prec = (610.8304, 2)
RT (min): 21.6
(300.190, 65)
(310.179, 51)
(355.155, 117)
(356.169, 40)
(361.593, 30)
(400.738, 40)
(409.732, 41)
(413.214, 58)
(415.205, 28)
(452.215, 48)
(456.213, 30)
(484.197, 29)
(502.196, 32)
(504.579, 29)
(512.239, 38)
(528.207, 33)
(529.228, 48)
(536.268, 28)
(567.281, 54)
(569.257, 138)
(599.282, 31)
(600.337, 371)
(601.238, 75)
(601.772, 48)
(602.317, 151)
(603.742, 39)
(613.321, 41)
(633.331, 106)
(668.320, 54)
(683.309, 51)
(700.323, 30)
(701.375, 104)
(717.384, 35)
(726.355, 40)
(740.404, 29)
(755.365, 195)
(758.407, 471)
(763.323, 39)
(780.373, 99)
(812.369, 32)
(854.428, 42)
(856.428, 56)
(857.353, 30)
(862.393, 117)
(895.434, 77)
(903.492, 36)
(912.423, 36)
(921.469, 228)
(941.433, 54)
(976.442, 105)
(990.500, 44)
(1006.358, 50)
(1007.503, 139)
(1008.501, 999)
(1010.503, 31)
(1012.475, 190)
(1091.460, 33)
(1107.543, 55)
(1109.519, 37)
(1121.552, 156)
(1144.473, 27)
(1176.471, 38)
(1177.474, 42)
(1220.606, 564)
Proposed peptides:
1. IVSYGTPEQVK 0.99
Modified residues: none | Elemental formula: C55H89N13O18 | Calculated monoisotopic mass: 1219.6449 Da | Mass error: +1.1 ppm | Matched intensity: 40% | Bond coverage: 5 of 10 | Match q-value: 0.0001 | Measured neutral mass: 1219.646 Da | Order not shown by the fragments: I1-V2, P7-K11
Fragment ions: b3 at 300.190 | int(TPEQ) at 456.213 | y5 at 600.337 | prec-NH3^2 at 602.317 | y6 at 701.375 | y7-H2O at 740.404 | y7 at 758.407 | y8 at 921.469 | y9-H2O at 990.500 | y9 at 1008.501

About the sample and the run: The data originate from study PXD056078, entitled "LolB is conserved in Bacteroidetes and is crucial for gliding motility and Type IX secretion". This sample is of Flavobacterium johnsoniae origin. Outer membrane fractions of Flavobacterium johnsoniae wild type and lolA1 or lolB1 deletion strains grown in rich CYE medium were compared by label-free proteomics. The aim was to see which outer membrane proteins and lipoproteins, especially gliding and Type IX secretion components, depend on LolA1 and LolB1. Proteolytic enzyme: trypsin. MS instrument: timsTOF Pro.